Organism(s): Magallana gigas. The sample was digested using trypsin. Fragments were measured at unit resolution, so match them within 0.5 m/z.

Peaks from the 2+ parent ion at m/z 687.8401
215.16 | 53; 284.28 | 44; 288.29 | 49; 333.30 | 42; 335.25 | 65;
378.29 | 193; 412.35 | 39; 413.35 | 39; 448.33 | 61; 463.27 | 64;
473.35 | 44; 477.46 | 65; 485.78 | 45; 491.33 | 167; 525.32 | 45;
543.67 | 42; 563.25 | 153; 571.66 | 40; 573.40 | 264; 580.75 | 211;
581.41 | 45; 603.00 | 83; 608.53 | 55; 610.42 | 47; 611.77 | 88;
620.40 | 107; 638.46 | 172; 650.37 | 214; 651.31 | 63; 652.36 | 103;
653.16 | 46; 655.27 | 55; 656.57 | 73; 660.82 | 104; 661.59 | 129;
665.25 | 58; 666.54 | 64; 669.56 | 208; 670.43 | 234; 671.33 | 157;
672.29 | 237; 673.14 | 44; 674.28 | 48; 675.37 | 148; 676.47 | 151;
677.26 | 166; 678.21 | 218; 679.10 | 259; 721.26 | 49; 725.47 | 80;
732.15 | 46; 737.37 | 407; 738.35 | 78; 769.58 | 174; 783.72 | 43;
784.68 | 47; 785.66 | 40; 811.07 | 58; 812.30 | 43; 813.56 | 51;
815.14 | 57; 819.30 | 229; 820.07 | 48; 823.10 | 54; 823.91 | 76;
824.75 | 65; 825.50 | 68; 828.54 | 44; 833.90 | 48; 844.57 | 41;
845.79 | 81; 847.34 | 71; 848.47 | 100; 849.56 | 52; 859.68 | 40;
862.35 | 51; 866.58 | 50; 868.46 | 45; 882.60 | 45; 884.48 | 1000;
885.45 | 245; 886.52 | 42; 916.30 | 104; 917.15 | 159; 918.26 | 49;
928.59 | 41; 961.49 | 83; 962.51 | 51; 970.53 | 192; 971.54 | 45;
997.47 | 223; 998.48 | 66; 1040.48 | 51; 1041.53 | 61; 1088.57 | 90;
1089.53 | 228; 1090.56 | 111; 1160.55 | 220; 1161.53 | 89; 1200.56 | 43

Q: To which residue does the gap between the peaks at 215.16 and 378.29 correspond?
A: Measured gap 163.13 versus residue mass 163.06: a match to tyrosine (Y).

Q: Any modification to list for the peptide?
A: Affirmative: carbamidomethylation on C10.

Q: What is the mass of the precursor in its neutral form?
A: The expression (m/z − 1.00728) × 2 evaluates to 1373.666 Da.

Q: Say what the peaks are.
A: 335.25 y2 +C(+57.02)R; 448.33 y3 +I; 563.25 y4 +D; 650.37 y5 +S; 737.37 y6 +S; 884.48 y7 +F; 997.47 y8 +I; 1160.55 y9 +Y; 580.75 y9 2+; 215.16 b2 +TL; 378.29 b3 +Y; 491.33 b4 +I; 638.46 b5 +F; 725.47 b6 +S; 1040.48 b9 +SDI; 1200.56 b10 +C(+57.02); 473.35 b4-H2O; 620.40 b5-H2O; 463.27 a4; 610.42 a5; 679.10 p-H2O 2+; 651.31 y5 M+1; 738.35 y6 M+1; 885.45 y7 M+1; 998.48 y8 M+1; 1161.53 y9 M+1

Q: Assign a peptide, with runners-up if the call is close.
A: TLYIFSSDIC(+57.02)R (confident)

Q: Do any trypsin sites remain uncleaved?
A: Count: 0.

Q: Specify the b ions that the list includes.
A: b2, b3, b4, b5, b6, b9 and b10.

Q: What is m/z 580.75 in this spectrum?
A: m/z 580.75 corresponds to y9 2+, i.e. the last 9 residues (YIFSSDICR), charge 2+.